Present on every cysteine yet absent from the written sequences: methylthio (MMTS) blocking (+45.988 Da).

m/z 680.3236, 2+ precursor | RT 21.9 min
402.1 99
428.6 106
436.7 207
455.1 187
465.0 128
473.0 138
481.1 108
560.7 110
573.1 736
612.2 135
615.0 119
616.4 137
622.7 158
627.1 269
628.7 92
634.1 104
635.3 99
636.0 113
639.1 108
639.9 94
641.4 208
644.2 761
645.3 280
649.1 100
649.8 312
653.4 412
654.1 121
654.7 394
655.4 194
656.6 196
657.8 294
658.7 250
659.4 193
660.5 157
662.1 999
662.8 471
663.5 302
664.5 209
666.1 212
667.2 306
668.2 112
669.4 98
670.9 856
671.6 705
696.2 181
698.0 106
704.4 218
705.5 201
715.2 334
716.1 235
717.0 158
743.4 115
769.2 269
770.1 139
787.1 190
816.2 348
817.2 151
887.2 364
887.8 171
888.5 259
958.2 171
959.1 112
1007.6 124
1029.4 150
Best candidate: AN[+0.9840]GSAAATAAPEEAK
Posterior probability: 0.95
Mods: deamidation on N2 | Error: +0.9 ppm | Intensity explained: 35% | Cleavages seen: 7 of 14 | From protein: Methionine aminopeptidase 2 (map-2, H1UBK1) | Order taken from the database: A1-S4, P11-K15
What each peak is: {"573.1": "y5", "644.2": "y6", "715.2": "y7", "816.2": "y8", "887.2": "y9", "958.2": "y10", "1029.4": "y11", "402.1": "b5", "473.0": "b6", "787.1": "b10", "455.1": "b6-H2O", "769.2": "b10-H2O", "627.1": "b8-H2O or y6-NH3", "670.9": "precursor-H2O^2", "645.3": "y6+i", "817.2": "y8+i", "959.1": "y10+i"}

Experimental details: The study covers Caenorhabditis elegans and Homo sapiens. Experimental condition: material: whole worms; genotype: HA::PAQR-2 (endogenous tag); extract: anti-HA immunoprecipitate; method: Orbitrap Fusion, CID ion trap. The digestion used trypsin. Fragmentation = CID. Low-resolution MS/MS; allow 0.5 m/z on fragment masses.